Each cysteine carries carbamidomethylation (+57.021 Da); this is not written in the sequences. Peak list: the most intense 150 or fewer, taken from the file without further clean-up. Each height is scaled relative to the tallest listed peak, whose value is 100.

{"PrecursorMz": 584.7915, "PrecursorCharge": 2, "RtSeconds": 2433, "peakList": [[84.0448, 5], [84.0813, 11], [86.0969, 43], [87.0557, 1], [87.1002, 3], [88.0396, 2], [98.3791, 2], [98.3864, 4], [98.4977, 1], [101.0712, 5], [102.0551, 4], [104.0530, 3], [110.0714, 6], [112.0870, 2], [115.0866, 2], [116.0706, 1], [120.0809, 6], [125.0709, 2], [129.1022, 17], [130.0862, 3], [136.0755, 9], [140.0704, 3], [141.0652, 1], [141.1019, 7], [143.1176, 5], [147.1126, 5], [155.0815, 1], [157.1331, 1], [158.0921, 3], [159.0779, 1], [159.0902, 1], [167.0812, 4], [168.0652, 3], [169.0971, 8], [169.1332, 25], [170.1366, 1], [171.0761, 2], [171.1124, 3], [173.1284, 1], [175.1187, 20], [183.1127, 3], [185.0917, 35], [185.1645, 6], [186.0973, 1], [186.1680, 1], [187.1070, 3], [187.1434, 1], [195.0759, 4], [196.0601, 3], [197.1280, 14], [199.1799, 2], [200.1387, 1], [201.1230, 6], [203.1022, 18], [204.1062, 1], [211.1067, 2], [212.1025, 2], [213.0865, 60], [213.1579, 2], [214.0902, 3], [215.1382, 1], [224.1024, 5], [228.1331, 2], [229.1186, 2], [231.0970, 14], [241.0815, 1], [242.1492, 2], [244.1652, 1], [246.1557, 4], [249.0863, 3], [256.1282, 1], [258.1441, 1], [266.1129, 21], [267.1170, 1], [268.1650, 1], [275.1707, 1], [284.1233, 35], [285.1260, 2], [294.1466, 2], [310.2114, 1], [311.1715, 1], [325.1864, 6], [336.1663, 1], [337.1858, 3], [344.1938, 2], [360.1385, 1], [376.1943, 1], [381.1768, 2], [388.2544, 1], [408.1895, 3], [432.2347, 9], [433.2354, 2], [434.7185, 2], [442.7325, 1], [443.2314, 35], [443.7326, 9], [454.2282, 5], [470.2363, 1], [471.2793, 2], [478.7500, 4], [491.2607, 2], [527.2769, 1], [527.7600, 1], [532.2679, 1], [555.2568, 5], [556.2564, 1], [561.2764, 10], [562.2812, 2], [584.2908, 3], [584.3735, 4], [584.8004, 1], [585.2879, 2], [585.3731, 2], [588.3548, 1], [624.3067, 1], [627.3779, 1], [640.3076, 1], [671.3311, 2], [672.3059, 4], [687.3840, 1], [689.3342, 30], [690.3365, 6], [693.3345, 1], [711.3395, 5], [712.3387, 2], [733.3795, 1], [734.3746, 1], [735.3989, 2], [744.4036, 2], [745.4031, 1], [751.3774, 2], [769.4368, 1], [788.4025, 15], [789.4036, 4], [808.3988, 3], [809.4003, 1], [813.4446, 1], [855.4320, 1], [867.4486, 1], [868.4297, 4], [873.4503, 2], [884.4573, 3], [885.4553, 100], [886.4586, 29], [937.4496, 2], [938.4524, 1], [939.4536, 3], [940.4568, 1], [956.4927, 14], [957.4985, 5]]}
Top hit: DPAPVQEWAR (near certain, 99%)
Formula: C52H77N15O16
Share of listed intensity explained: 65%
Backbone bonds with an ion: 9 of 9
Source protein: 5-methyltetrahydrofolate:corrinoid/iron-sulfur protein co-methyltransferase (acsE, Q46389)
Location: 23-32
Precursor neutral mass: 1167.568 Da
Peaks accounted for: 84.0448 (immonium E-H2O); 88.0396 (a1); 101.0712 (immonium Q); 102.0551 (immonium E); 112.0870 (immonium R-NH3); 141.1019 (int PA-CO); 158.0921 (y1-NH3); 159.0902 (immonium W); 169.0971 (int PA); 169.1332 (int PV-CO); 170.1366 (int PV-CO iso1); 175.1187 (y1); 185.0917 (a2); 186.0973 (a2 iso1); 195.0759 (b2-H2O); 197.1280 (int PV); 200.1387 (int VQ-CO); 213.0865 (b2); 214.0902 (b2 iso1); 228.1331 (int VQ); 246.1557 (y2); 256.1282 (a3); 266.1129 (b3-H2O); 267.1170 (b3-H2O iso1); 268.1650 (int APV); 284.1233 (b3); 285.1260 (b3 iso1); 325.1864 (int PVQ); 336.1663 (y5-H2O^2); 381.1768 (b4); 432.2347 (y3); 433.2354 (y3 iso1); 434.7185 (y7-NH3^2); 443.2314 (y7^2); 443.7326 (y7^2 iso1); 454.2282 (int PVQE); 470.2363 (y8-NH3^2); 478.7500 (y8^2); 527.2769 (y9^2); 561.2764 (y4); 562.2812 (y4 iso1); 640.3076 (int PVQEW); 671.3311 (y5-H2O); 672.3059 (y5-NH3); 689.3342 (y5); 690.3365 (y5 iso1); 711.3395 (int PVQEWA); 712.3387 (int PVQEWA iso1); 788.4025 (y6); 789.4036 (y6 iso1); 867.4486 (y7-H2O); 868.4297 (y7-NH3); 885.4553 (y7); 886.4586 (y7 iso1); 956.4927 (y8); 957.4985 (y8 iso1)

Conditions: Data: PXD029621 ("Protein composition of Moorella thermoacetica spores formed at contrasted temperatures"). Sample source (organism): Moorella thermoacetica ATCC 39073. Recorded for this sample: strain: ATCC 39073; material: spores; treatment: sporulation at 55 °C; medium: meat liver agar; extract: total spore protein extract. Protease: trypsin. Fragmentation by HCD; spectra measured on Exactive Plus.